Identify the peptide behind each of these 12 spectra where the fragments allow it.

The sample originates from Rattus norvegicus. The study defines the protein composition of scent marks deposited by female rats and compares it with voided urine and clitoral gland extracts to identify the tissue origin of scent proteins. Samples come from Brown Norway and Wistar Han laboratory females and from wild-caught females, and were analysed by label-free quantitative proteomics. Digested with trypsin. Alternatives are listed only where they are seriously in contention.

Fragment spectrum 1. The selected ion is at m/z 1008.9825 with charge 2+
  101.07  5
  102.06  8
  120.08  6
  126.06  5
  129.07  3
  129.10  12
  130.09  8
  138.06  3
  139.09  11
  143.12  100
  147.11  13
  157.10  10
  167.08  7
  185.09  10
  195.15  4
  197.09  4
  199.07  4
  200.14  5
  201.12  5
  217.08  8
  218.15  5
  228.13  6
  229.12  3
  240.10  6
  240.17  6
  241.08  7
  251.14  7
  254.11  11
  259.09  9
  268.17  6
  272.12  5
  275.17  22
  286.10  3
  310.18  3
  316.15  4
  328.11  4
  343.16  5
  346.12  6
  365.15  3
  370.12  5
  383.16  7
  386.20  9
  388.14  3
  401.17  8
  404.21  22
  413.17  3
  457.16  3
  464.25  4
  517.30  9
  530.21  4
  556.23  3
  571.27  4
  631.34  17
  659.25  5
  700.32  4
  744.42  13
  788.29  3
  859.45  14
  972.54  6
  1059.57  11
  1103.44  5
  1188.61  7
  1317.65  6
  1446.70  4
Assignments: internal GA-CO at 101.07 | Imm-E at 102.06 | internal GA at 129.07 | y_1-H2O at 129.10 | y_1-NH3 at 130.09 | a_1 at 143.12 | y_1 at 147.11 | internal PS-CO at 157.10 | internal PS-H2O at 167.08 | internal PS at 185.09 | internal SE-H2O at 199.07 | y_2-H2O at 200.14 | y_2-NH3 at 201.12 | internal SE at 217.08 | y_2 at 218.15 | internal IN at 228.13 | internal LD at 229.12 | a_2 at 240.17 | internal EE-H2O at 241.08 | internal PSS-H2O at 254.11 | internal EE at 259.09 | b_2 at 268.17 | internal PSS at 272.12 | y_3 at 275.17 | internal SLD at 316.15 | internal SEE-H2O at 328.11 | internal DIN at 343.16 | internal SEE at 346.12 | internal EEE-H2O at 370.12 | y_4-H2O at 386.20 | internal EEE at 388.14 | internal PSSE at 401.17 | y_4 at 404.21 | y_5 at 517.30 | internal PSSEE at 530.21 | b_5 at 571.27 | y_6 at 631.34 | internal PSSEEE at 659.25 | b_6 at 700.32 | y_7 at 744.42 | y_8 at 859.45 | y_9 at 972.54 | y_10 at 1059.57 | y_11 at 1188.61 | y_12 at 1317.65 | y_13 at 1446.70
Sequence: [+57.0215]-LPSSEEEESLDINIEGAK
P(correct): 0.70
Other contenders: another sequence or form 0.30

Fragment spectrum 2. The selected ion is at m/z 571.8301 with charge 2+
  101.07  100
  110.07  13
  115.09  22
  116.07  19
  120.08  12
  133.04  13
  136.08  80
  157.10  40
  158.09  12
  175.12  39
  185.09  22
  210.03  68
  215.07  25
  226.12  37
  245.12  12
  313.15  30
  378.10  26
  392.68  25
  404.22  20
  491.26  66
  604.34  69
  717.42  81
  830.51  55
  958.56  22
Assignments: Imm-Q at 101.07 | a_2 at 157.10 | y_1-NH3 at 158.09 | y_1 at 175.12 | b_2 at 185.09 | internal PQ at 226.12 | y_2-NH3 at 245.12 | b_3 at 313.15 | y_4 at 404.22 | y_5 at 491.26 | y_6 at 604.34 | y_7 at 717.42 | y_8 at 830.51 | y_9 at 958.56
Sequence: SPQLLISAASR
P(correct): 0.75
Other contenders: another sequence or form 0.25

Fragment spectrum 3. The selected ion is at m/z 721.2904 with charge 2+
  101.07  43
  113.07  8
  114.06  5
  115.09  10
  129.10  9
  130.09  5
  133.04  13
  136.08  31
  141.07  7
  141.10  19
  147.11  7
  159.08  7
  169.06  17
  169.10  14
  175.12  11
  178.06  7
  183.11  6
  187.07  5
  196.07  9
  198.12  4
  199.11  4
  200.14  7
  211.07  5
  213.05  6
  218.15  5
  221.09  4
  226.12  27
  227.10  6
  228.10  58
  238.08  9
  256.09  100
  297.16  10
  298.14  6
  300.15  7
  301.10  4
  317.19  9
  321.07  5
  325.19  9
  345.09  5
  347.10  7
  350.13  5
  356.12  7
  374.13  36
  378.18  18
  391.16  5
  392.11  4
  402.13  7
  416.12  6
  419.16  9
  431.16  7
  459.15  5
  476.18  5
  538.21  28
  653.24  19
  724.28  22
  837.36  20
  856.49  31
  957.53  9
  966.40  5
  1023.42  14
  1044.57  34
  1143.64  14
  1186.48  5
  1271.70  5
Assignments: a_1 at 114.06 | y_1-H2O at 129.10 | y_1-NH3 at 130.09 | Imm-C(cam) at 133.04 | Imm-Y at 136.08 | y_1 at 147.11 | internal GE-CO at 159.08 | internal GE-H2O at 169.06 | internal GE at 187.07 | y_2-H2O at 200.14 | y_2 at 218.15 | internal YG at 221.09 | a_2 at 228.10 | b_2-H2O at 238.08 | b_2 at 256.09 | internal GEL at 300.15 | internal C[+57.0215]C[+57.0215] at 321.07 | internal ADC[+57.0215] at 347.10 | internal YGE at 350.13 | y_3 at 378.18 | a_3 at 391.16 | internal C[+57.0215]C[+57.0215]A at 392.11 | b_3-NH3 at 402.13 | b_3 at 419.16 | b_4-NH3 at 459.15 | b_4 at 476.18 | y_4 at 538.21 | y_5 at 653.24 | y_6 at 724.28 | y_7 at 837.36 | y_8 at 966.40 | y_9 at 1023.42 | y_10 at 1186.48
Sequence: [+26.0157]-DNYGELADC[+57.0215]C[+57.0215]AK
P(correct): 0.75
Other contenders: another sequence or form 0.25

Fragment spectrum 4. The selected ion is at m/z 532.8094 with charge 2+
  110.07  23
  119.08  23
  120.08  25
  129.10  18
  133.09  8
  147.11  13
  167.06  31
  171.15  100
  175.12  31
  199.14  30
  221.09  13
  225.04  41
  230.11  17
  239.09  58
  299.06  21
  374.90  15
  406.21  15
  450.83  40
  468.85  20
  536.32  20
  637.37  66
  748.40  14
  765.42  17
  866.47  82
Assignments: Imm-F at 120.08 | a_2 at 171.15 | y_1 at 175.12 | b_2 at 199.14 | internal TQ at 230.11 | y_3-NH3 at 406.21 | y_4 at 536.32 | y_5 at 637.37 | y_6-NH3 at 748.40 | y_6 at 765.42 | y_7 at 866.47
Sequence: VVTQTLTFR
P(correct): 0.99
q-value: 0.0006 | Residues the ladder does not order: L6-F8

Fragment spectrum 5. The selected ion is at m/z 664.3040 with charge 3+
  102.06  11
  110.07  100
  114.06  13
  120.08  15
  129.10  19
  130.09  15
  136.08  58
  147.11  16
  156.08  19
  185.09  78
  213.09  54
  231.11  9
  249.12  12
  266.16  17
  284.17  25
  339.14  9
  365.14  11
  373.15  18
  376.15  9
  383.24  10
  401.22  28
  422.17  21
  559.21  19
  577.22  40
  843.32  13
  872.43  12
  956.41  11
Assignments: Imm-E at 102.06 | Imm-H at 110.07 | y_1-H2O at 129.10 | y_1-NH3 at 130.09 | Imm-Y at 136.08 | y_1 at 147.11 | a_2 at 185.09 | b_2 at 213.09 | y_2-H2O at 266.16 | y_2 at 284.17 | internal SHN at 339.14 | b_6++ at 365.14 | b_3 at 376.15 | y_3 at 383.24 | b_7++ at 422.17 | b_7 at 843.32 | y_7 at 872.43 | b_8 at 956.41
Sequence: [+26.0157]-ADYESHNLYTC[+57.0215]EVVHK
P(correct): 0.85
Other contenders: another sequence or form 0.15
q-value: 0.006 | Residues the ladder does not order: A1-D2, E4-H6, T10-V13

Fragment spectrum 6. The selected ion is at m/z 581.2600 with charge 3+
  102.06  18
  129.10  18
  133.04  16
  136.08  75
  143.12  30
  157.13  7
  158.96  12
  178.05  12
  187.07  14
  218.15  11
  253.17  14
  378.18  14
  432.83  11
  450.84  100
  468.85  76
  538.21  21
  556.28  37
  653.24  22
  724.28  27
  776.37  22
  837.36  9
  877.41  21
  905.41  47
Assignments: Imm-E at 102.06 | y_1-H2O at 129.10 | Imm-C(cam) at 133.04 | Imm-Y at 136.08 | a_1 at 143.12 | internal GE at 187.07 | y_2 at 218.15 | y_3 at 378.18 | y_4 at 538.21 | b_4 at 556.28 | y_5 at 653.24 | y_6 at 724.28 | b_6 at 776.37 | y_7 at 837.36 | a_7 at 877.41 | b_7 at 905.41
Sequence: [+57.0215]-LRDNYGELADC[+57.0215]C[+57.0215]AK
P(correct): 0.60
Other contenders: LRD[+57.0215]NYGELADC[+57.0215]C[+57.0215]AK 0.10; another sequence or form 0.30

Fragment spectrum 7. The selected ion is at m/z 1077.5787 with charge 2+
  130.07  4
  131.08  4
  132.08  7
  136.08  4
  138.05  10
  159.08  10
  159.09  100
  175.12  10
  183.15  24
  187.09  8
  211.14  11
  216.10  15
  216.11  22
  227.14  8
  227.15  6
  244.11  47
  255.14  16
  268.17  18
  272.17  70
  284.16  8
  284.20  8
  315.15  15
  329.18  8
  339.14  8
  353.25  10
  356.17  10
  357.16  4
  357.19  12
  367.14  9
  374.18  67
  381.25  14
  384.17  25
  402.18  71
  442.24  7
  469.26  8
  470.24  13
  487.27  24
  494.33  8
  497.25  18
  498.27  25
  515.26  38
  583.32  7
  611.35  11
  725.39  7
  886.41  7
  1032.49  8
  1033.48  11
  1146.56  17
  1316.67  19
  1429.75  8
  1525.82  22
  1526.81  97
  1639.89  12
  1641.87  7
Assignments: a_2 at 131.08 | b_2 at 159.08 | Imm-W at 159.09 | y_1 at 175.12 | internal IP-CO at 183.15 | internal IP at 211.14 | b_3 at 216.10 | internal GW-CO at 216.11 | internal GW at 244.11 | y_2-NH3 at 255.14 | internal PIG at 268.17 | y_2 at 272.17 | internal IGL at 284.20 | internal AGW at 315.15 | internal GWI at 357.19 | a_4 at 374.18 | internal IPIG at 381.25 | b_4-H2O at 384.17 | b_4 at 402.18 | a_5 at 487.27 | internal PIGLL at 494.33 | b_5-H2O at 497.25 | y_4 at 498.27 | b_5 at 515.26 | y_5 at 611.35 | b_7 at 725.39 | y_7 at 886.41 | y_8 at 1033.48 | y_9 at 1146.56 | y_11 at 1316.67 | y_12 at 1429.75 | y_13 at 1526.81 | y_14 at 1639.89
Sequence: SAGWIIPIGLLFC[+57.0215]N[+0.9840]LPEPR
P(correct): 0.98
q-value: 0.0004 | Residues the ladder does not order: S1-A2, G9-L10, C13-N14, P16-E17

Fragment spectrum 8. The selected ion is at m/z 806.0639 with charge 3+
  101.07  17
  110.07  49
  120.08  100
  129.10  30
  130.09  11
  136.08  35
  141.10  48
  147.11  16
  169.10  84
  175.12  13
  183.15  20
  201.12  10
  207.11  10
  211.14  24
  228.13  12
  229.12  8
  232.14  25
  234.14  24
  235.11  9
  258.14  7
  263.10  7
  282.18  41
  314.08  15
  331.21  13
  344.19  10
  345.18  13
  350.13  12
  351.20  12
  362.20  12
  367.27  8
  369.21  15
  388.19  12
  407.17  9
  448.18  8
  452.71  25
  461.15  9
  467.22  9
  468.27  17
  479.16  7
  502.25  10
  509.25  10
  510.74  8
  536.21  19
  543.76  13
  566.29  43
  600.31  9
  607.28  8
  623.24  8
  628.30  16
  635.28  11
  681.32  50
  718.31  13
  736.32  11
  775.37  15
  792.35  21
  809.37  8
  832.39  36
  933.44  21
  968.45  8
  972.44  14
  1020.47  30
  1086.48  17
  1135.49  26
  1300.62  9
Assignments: Imm-Q at 101.07 | Imm-H at 110.07 | Imm-F at 120.08 | y_1-H2O at 129.10 | y_1-NH3 at 130.09 | Imm-Y at 136.08 | internal PA-CO at 141.10 | y_1 at 147.11 | internal PA at 169.10 | a_2 at 183.15 | internal LS at 201.12 | b_2 at 211.14 | internal IN at 228.13 | internal EV at 229.12 | y_2 at 234.14 | b_3 at 282.18 | y_3-H2O at 344.19 | y_3-NH3 at 345.18 | y_3 at 362.20 | internal PALS at 369.21 | internal PGDH at 407.17 | internal QN[+0.9840]GF at 448.18 | internal HEVT at 467.22 | b_10++ at 509.25 | internal PGDHE at 536.21 | y_5 at 566.29 | b_12-H2O++ at 600.31 | internal PGDHEV at 635.28 | y_6 at 681.32 | y_7-NH3 at 792.35 | y_7 at 809.37 | y_8 at 972.44 | y_9 at 1086.48 | y_11 at 1300.62
Sequence: IPALSPGDHEVTINYQN[+0.9840]GFQSK
P(correct): 0.95
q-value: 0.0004 | Residues the ladder does not order: I1-P2, L4-E10, T12-I13, G18-F19

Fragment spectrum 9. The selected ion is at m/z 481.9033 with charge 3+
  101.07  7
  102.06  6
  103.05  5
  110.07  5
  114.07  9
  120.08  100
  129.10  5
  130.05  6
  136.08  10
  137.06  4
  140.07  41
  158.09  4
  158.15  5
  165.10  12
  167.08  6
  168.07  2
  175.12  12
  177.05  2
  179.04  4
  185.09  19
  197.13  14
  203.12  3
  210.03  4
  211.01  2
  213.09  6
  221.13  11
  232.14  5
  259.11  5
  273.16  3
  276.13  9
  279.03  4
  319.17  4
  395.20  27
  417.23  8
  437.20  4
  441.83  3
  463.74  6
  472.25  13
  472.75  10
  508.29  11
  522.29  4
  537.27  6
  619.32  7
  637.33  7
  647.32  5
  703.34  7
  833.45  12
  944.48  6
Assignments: Imm-Q at 101.07 | Imm-E at 102.06 | Imm-F at 120.08 | Imm-Y at 136.08 | y_1-NH3 at 158.09 | y_1 at 175.12 | y_2 at 232.14 | y_5++ at 319.17 | y_3 at 395.20 | y_4 at 508.29 | y_5-H2O at 619.32 | y_5 at 637.33
Sequence: GETFQLMELYGR
P(correct): 0.85
Other contenders: another sequence or form 0.15
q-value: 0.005 | Residues the ladder does not order: G1-M7

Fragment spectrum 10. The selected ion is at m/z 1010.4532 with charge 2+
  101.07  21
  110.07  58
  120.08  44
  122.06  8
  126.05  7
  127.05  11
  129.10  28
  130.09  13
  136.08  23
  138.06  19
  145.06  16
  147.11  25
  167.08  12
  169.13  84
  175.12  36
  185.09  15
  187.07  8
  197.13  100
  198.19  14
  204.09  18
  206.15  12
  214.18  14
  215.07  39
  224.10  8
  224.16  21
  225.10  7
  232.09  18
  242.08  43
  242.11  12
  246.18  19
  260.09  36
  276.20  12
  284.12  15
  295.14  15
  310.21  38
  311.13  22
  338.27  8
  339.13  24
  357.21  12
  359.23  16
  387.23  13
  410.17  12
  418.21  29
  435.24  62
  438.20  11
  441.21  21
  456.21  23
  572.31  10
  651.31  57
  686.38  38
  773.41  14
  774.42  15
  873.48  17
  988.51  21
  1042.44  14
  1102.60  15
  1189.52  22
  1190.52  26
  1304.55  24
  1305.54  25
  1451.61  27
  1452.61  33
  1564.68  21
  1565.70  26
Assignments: Imm-F at 120.08 | Imm-Y at 136.08 | a_1 at 145.06 | y_1 at 175.12 | a_2 at 232.09 | b_2-H2O at 242.08 | b_2 at 260.09 | internal PVL at 310.21 | b_3-H2O at 339.13 | internal FDF at 410.17 | y_3-NH3 at 418.21 | y_3 at 435.24 | b_4-H2O at 438.20 | b_4 at 456.21 | internal PVLFD at 572.31 | y_5 at 651.31 | y_8 at 1042.44 | y_9 at 1189.52 | y_9 iso1 at 1190.52 | y_10 at 1304.55 | y_10 iso1 at 1305.54 | y_11 at 1451.61 | y_11 iso1 at 1452.61
Sequence: [+57.0215]-DSPVLFDFFEDSEPYR
P(correct): 0.55
Other contenders: D[+57.0215]SPVLFDFFEDSEPYR 0.15; another sequence or form 0.30

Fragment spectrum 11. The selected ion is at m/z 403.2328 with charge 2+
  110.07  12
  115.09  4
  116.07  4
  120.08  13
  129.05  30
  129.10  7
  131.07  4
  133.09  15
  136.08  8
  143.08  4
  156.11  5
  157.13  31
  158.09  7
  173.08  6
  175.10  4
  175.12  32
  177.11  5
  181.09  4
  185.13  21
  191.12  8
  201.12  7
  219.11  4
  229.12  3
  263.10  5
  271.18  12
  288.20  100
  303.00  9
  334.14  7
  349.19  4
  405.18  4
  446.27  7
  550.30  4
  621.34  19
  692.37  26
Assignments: internal AA-CO at 115.09 | Imm-F at 120.08 | internal AA at 143.08 | a_2 at 157.13 | y_1-NH3 at 158.09 | y_1 at 175.12 | b_2 at 185.13 | internal AF-CO at 191.12 | internal N[+0.9840]I-CO at 201.12 | internal AF at 219.11 | internal N[+0.9840]I at 229.12 | internal FN[+0.9840] at 263.10 | y_2-NH3 at 271.18 | y_2 at 288.20 | internal AFN[+0.9840] at 334.14 | internal AAFN[+0.9840] at 405.18 | y_4 at 550.30 | y_5 at 621.34 | y_6 at 692.37
Sequence: IAAFN[+0.9840]IR
P(correct): 0.99
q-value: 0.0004 | Residues the ladder does not order: F4-N5

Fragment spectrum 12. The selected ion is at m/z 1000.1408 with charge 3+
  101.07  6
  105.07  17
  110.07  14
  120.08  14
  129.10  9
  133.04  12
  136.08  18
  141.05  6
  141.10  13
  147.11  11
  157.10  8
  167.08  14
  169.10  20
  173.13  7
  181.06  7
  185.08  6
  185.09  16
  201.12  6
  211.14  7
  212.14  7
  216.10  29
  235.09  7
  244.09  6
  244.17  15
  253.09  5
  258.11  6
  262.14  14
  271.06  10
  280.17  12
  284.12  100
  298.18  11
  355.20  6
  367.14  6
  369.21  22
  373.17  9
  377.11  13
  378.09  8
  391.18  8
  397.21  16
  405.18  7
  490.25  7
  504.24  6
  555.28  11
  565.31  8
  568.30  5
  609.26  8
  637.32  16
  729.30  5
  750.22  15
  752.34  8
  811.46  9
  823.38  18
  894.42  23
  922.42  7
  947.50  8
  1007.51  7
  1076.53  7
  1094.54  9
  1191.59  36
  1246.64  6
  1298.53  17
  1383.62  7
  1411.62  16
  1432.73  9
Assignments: Imm-H at 110.07 | Imm-F at 120.08 | y_1-H2O at 129.10 | Imm-C(cam) at 133.04 | y_1 at 147.11 | internal AAD at 258.11 | y_2 at 262.14 | internal LPS-H2O at 280.17 | internal PAD at 284.12 | internal LPS at 298.18 | internal HDN at 367.14 | internal PSIA at 369.21 | y_3-H2O at 373.17 | b_3 at 377.11 | y_3 at 391.18 | internal IPAD at 397.21 | internal AADF at 405.18 | y_4 at 490.25 | internal PSIAAD at 555.28 | y_5 at 637.32 | y_6 at 752.34 | y_7 at 823.38 | y_8 at 894.42 | y_9 at 1007.51 | y_10-H2O at 1076.53 | y_10 at 1094.54 | y_11 at 1191.59 | b_11 at 1298.53 | a_12 at 1383.62 | b_12 at 1411.62
Sequence: SQ[+0.9840]C[+57.0215]LAEIEHDNIPADLPSIAADFVEDK
P(correct): 0.50
Other contenders: SQC[+57.0215]LAEIEHDN[+0.9840]IPADLPSIAADFVEDK 0.45